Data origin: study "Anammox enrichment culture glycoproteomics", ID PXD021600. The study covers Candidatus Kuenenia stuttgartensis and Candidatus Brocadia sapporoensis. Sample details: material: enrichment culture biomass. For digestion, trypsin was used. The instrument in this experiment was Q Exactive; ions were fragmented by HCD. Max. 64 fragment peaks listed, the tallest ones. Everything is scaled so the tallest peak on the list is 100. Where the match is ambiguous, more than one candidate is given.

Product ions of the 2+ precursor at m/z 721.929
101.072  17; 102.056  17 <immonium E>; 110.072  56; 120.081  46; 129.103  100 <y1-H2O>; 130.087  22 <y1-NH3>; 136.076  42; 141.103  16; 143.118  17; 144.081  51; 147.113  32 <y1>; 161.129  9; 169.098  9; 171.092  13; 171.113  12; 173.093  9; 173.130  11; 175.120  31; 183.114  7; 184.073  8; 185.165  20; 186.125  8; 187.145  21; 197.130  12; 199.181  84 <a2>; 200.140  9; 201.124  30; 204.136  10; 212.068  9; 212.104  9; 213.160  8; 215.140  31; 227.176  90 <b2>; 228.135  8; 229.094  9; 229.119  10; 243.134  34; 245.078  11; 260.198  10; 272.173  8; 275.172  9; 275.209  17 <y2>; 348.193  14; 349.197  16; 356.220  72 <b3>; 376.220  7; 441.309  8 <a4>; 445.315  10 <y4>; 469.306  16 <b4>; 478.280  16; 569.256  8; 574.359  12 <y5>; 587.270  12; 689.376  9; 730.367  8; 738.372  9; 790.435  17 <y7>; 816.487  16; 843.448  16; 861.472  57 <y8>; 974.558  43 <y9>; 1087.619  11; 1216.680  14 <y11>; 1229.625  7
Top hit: ILEIIATDEGIKK - 0.99
Mods: none
Elemental formula: C65H115N15O21
Calculated monoisotopic mass: 1441.8392 Da
Backbone bonds with an ion: 9 of 12
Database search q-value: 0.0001
Precursor neutral mass: 1441.843 Da